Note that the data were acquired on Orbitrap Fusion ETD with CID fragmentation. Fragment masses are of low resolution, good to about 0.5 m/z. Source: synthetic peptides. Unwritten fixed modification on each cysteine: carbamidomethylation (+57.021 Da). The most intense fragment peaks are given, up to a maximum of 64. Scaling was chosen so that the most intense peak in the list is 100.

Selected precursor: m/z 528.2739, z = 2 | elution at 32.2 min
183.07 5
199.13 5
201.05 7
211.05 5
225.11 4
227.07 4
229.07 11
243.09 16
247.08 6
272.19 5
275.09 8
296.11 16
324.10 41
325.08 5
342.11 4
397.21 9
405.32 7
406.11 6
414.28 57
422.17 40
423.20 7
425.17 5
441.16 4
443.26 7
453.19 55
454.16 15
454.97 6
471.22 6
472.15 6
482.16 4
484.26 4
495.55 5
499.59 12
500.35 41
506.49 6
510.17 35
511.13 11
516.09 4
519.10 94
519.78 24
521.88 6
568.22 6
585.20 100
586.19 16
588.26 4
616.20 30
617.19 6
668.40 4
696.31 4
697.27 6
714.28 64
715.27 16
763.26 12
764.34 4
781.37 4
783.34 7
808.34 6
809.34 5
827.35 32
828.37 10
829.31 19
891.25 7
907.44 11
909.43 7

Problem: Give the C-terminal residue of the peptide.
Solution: Lysine [K].

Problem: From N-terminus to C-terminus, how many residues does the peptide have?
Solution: A total of 8 residues.

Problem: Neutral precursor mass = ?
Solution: That works out to 1054.533 Da: (m/z − 1.00728) × 2.

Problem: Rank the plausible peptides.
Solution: EVIEYFQK - 0.99

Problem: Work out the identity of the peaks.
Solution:
| m/z | ion |
|---|---|
| 201.05 | a2 |
| 211.05 | b2-H2O |
| 229.07 | b2 |
| 275.09 | y2 |
| 324.10 | b3-H2O |
| 342.11 | b3 |
| 414.28 | y6++ |
| 422.17 | y3 |
| 423.20 | y3 isotope |
| 453.19 | b4-H2O |
| 454.16 | b4-H2O isotope |
| 471.22 | b4 |
| 519.10 | prec-H2O++ |
| 568.22 | y4-NH3 |
| 585.20 | y4 |
| 586.19 | y4 isotope |
| 616.20 | b5-H2O |
| 617.19 | b5-H2O isotope |
| 696.31 | y5-H2O |
| 697.27 | y5-NH3 |
| 714.28 | y5 |
| 715.27 | y5 isotope |
| 763.26 | b6-H2O |
| 764.34 | b6-H2O isotope |
| 781.37 | b6 |
| 827.35 | y6 |
| 828.37 | y6 isotope |